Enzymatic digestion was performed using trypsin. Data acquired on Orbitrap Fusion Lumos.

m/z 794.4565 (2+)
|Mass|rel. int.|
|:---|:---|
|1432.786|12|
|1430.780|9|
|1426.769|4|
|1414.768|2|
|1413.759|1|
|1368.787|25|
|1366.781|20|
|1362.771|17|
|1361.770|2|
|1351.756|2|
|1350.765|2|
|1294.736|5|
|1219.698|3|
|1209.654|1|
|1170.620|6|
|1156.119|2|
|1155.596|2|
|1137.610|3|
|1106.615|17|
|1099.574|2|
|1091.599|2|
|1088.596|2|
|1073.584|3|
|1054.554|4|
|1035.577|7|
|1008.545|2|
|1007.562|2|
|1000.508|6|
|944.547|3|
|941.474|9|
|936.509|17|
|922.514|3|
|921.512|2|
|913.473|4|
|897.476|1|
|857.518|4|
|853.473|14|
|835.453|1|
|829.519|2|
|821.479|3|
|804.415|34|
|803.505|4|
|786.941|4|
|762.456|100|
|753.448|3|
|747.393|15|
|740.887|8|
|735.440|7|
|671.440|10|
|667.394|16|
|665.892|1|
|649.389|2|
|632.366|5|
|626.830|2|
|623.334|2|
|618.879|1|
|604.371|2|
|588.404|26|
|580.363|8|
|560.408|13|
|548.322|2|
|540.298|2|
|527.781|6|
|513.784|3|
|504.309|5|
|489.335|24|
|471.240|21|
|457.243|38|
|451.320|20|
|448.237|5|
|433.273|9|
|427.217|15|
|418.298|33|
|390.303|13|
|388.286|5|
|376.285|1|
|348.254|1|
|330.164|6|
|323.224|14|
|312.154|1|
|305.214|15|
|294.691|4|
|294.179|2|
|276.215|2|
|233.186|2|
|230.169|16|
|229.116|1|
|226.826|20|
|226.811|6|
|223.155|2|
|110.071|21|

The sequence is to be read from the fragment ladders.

For the precursor at m/z 794.4565 in charge state 2+, the neutral mass is 1586.898 Da.

y series from the C-terminal end, starting value H2O + H+ (19.018):
y1 451.320: +432.302 = K(+304.21)
y2 580.363: +129.043 = E
y3 667.394: +87.031 = S
y4 853.473: +186.079 = W
y5 1000.508: +147.035 = M(+15.99)
y6 1099.574: +99.066 = V
y7 1170.620: +71.046 = A
The last y ion falls 417.29 short of MH+, which corresponds to L/I with the terminal +304.21

b series, N-terminal residue first, counted from a proton (1.007):
b1 418.298: +417.291 = L/I with the terminal +304.21
b2 489.335: +71.037 = A
b3 588.404: +99.069 = V
b4 735.440: +147.036 = M(+15.99)
b5 921.512: +186.072 = W
b6 1008.545: +87.033 = S
Whole peptide (MH+, less water) minus the last b ion: 561.35 = a mass that would fit E + K(+304.21)

Sequence matched: [+304.2071]-IAVM[+15.9949]WSEK[+304.2071] (theoretical mass 1586.899 Da). Caveat: nothing in these steps tells L from I.

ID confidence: secure, 99%
Fragment matches: tag ion 305.214, a1 390.303, b1 418.298, y1 451.320, b2 489.335, a3 560.408, y2 580.363, b3 588.404, y3-H2O 649.389, y3 667.394, b4-CH4SO 671.440, b4 735.440, prec-CH4SO^2+ 762.456, y4-H2O 835.453, y4 853.473, b5-CH4SO 857.518, b5 921.512, b5 isotope 922.514, y5-CH4SO 936.509, b6-CH4SO 944.547, y5 1000.508, b6 1008.545, y6-CH4SO 1035.577, y6 1099.574, y7-CH4SO 1106.615, y7 1170.620